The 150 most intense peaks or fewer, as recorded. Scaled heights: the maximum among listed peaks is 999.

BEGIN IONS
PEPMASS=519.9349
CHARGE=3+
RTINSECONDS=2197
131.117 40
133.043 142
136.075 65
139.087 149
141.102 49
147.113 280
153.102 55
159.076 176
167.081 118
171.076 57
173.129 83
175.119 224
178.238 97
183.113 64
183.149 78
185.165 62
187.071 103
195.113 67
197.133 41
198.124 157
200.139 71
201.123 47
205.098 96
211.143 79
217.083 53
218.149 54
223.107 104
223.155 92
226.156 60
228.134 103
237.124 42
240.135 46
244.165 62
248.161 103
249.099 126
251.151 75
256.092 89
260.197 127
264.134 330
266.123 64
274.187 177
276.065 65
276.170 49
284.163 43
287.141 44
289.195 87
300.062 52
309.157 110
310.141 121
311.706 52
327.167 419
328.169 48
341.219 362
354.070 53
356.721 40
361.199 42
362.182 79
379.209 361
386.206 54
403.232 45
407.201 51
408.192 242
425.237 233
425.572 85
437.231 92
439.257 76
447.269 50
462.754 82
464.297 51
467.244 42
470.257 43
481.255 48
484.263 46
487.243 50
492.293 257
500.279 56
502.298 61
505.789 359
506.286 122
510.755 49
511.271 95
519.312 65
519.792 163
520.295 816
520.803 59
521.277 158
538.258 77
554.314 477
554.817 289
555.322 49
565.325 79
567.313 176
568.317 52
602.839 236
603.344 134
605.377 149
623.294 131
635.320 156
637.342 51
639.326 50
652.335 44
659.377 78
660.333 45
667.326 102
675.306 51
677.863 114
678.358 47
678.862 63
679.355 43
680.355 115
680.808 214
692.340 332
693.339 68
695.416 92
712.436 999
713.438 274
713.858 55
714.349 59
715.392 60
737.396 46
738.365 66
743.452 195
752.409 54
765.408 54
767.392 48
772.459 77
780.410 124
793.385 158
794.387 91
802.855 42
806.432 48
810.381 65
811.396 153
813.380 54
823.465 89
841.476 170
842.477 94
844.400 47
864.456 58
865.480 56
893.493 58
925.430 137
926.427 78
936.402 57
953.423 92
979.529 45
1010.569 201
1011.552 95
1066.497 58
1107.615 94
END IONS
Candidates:
1. IQHILC(cam)TGNLC(cam)TK, probability 0.99
Modifications: carbamidomethylation on C6 and carbamidomethylation on C11
Chemical formula: C65H112N20O20S2
Calculated monoisotopic mass: 1556.7803 Da
Mass error: +1.6 ppm
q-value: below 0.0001
Protein's organism: Mus musculus
Measured neutral mass: 1556.783 Da
Order not shown by the fragments: I1-H3, N9-L10
Peak assignments:
147.113 y1
248.161 y2
408.192 y3
635.320 y5
692.340 y6
793.385 y7
953.423 y8
1066.497 y9
379.209 b3
492.293 b4
605.377 b5
765.408 b6
309.157 y5-H2O²⁺
713.858 y12-H2O²⁺
714.349 y12-NH3²⁺
361.199 b3-H2O
362.182 b3-NH3
510.755 b9-NH3²⁺
464.297 a4
386.206 internal TGNL
133.043 Imm-C(cam)
693.339 y6+i
794.387 y7+i

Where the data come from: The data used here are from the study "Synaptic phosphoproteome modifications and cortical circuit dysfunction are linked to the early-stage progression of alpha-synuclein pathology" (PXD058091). The sample was prepared from Mus musculus. Enzyme used for proteolysis: trypsin. Fragmentation: HCD; instrument: Orbitrap Fusion Lumos.